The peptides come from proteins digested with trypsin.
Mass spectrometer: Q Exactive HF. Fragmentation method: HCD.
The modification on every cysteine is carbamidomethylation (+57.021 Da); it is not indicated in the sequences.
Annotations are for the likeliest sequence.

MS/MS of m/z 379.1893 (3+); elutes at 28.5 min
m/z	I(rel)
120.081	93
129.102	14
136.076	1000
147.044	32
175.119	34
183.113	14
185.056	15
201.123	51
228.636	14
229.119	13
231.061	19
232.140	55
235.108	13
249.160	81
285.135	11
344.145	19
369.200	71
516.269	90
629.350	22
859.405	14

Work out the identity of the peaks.
175.119 → y1
232.140 → y2
369.200 → y3
516.269 → y4
629.350 → y5
859.405 → y7
249.160 → a2
201.123 → int LD-CO
229.119 → int LD
231.061 → int DD
285.135 → int FH
344.145 → int LDD
120.081 → imm. F
136.076 → imm. Y

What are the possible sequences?
YLDDIFHGR (99%)